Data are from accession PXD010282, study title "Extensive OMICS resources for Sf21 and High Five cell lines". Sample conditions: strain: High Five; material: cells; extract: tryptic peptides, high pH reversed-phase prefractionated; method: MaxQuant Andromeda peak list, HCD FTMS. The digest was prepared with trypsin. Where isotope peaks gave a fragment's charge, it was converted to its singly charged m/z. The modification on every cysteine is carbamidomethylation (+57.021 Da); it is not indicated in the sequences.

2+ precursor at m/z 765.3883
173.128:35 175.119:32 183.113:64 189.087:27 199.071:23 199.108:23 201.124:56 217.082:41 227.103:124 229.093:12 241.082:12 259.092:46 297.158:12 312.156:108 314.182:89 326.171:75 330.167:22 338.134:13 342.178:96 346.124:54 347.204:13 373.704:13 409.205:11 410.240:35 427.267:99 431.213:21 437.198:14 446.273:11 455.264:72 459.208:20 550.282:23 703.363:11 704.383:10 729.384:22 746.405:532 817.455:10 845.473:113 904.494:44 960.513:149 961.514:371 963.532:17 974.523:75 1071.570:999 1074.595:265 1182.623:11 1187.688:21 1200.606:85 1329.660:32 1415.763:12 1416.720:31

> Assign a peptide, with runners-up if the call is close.
LSEEPEVPVLMMR (0.99)

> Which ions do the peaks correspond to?
y1 at 175.119, y3 at 437.198, y4 at 550.282, y6 at 746.405, y6(2+) at 373.704, y7 at 845.473, y8 at 974.523, y9 at 1071.570, y10 at 1200.606, y11 at 1329.660, b2 at 201.124, b3 at 330.167, b4 at 459.208, y6-17 at 729.384, b2-18 at 183.113, b3-18 at 312.156, a2 at 173.128, a4 at 431.213, SE-28 internal at 189.087, SE-18 internal at 199.071, EP-28 internal at 199.108, SE internal at 217.082, EP internal at 227.103, EE-18 internal at 241.082, EE internal at 259.092, PEV internal at 326.171, SEE internal at 346.124